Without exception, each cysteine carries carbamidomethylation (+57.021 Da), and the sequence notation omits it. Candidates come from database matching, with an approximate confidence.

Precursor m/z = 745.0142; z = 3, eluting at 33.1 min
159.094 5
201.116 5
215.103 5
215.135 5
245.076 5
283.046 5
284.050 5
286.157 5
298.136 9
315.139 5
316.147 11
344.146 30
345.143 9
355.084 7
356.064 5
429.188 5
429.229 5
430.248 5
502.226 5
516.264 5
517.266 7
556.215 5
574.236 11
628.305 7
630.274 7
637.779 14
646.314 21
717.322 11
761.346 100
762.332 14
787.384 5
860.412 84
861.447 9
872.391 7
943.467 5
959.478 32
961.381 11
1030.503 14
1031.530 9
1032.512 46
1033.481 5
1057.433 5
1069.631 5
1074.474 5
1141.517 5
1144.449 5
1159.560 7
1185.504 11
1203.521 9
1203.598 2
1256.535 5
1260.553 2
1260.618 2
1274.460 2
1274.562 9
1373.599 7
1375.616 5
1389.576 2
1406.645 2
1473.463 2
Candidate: DSLWQSEDLEAVVDEDVQR, high
Monoisotopic mass: 2232.0182 Da
Error: +1.1 ppm
Bond coverage: 11 of 18
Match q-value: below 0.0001
Fragment matches:
159.094 5 W immonium
201.116 5 n/a
215.103 5 internal-VD
215.135 5 n/a
245.076 5 internal-ED
283.046 5 n/a
284.050 5 n/a
286.157 5 n/a
298.136 9 b3-H2O
315.139 5 n/a
316.147 11 b3
344.146 30 internal-VDE
345.143 9 internal-QSE
355.084 7 n/a
356.064 5 n/a
429.188 5 n/a
429.229 5 n/a
430.248 5 n/a
502.226 5 b4
516.264 5 n/a
517.266 7 y4
556.215 5 n/a
574.236 11 n/a
628.305 7 y5-H2O
630.274 7 n/a
637.779 14 n/a
646.314 21 y5
717.322 11 b6
761.346 100 y6
762.332 14 n/a
787.384 5 n/a
860.412 84 y7
861.447 9 n/a
872.391 7 n/a
943.467 5 n/a
959.478 32 y8
961.381 11 b8
1030.503 14 y9
1031.530 9 n/a
1032.512 46 n/a
1033.481 5 n/a
1057.433 5 b9-NH3
1069.631 5 n/a
1074.474 5 b9
1141.517 5 n/a
1144.449 5 n/a
1159.560 7 y10
1185.504 11 b10-H2O
1203.521 9 b10
1203.598 2 n/a
1256.535 5 b11-H2O
1260.553 2 n/a
1260.618 2 n/a
1274.460 2 n/a
1274.562 9 b11
1373.599 7 b12
1375.616 5 n/a
1389.576 2 n/a
1406.645 2 n/a
1473.463 2 n/a

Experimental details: Cells lysed, protein cleaned on 1D SDS-PAGE gel, trypsin digestion; nanoLC C18, 45 min gradient, TripleTOF 6600plus in SWATH mode, spectral library from gel slices. Recorded for this sample: organism: Schwanniomyces etchellsii; strain: CECT 11406; material: yeast cells. The peptides result from digestion with trypsin. Mass spectrometer: TripleTOF 6600+.